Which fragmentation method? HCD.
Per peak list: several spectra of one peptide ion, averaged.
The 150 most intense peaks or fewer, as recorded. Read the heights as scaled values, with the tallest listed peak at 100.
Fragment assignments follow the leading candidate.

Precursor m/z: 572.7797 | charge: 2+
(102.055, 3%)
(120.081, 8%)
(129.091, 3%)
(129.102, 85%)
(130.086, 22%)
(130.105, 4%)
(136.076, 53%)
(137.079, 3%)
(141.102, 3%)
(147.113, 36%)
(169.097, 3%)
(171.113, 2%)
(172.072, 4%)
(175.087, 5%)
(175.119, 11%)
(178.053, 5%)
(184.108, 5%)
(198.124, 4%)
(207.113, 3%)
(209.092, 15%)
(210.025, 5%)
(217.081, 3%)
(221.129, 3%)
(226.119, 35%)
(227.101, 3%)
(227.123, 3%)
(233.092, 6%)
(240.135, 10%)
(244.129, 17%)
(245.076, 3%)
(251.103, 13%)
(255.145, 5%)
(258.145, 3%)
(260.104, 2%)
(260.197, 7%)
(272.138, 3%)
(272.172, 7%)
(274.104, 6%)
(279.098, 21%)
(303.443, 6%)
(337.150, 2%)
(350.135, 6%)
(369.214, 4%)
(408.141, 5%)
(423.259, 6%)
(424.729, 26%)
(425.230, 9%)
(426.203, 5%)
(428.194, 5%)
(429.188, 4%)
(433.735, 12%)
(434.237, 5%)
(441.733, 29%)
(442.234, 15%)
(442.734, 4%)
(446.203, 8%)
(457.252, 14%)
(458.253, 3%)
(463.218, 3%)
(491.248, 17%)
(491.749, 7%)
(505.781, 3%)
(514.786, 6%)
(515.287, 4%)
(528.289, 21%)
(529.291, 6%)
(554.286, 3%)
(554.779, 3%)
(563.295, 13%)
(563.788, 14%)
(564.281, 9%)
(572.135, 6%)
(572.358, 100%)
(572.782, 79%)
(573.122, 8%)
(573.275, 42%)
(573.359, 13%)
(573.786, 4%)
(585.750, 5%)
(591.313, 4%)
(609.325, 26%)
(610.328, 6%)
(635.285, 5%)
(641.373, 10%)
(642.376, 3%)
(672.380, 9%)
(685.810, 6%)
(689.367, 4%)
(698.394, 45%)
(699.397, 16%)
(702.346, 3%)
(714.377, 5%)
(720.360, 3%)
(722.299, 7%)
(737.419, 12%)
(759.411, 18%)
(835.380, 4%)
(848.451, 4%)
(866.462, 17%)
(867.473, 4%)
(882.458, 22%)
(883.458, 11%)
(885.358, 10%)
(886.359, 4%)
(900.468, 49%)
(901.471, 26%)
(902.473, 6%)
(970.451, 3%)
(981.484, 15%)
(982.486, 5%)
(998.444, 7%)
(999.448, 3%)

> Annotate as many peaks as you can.
147.11  y1
260.20  y2
423.26  y3
609.33  y5
737.42  y6
369.21  y6++
866.46  y7
433.74  y7++
981.48  y8
491.25  y8++
279.10  b2
408.14  b3
722.30  b6
885.36  b7
998.44  b8
129.10  y1-H2O
130.09  y1-NH3
591.31  y5-H2O
848.45  y7-H2O
424.73  y7-H2O++
251.10  a2
970.45  a8
572.78  precursor++
350.14  GEY internal
463.22  GEYL internal
102.06  immonium E
136.08  immonium Y
130.11  y1-H2O 13C
137.08  immonium Y 13C
425.23  y7-H2O++ 13C
434.24  y7++ 13C
491.75  y8++ 13C
573.28  precursor++ 13C
573.79  precursor++ 13C2
610.33  y5 13C
867.47  y7 13C
886.36  b7 13C
982.49  y8 13C
999.45  b8 13C

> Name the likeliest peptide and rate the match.
YDEKGEYLK
Reliability: very high, 99%
Other contenders: none close

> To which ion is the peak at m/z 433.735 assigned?
The ion at m/z 433.735 is y7++, corresponding to the last 7 residues (EKGEYLK), charge 2+.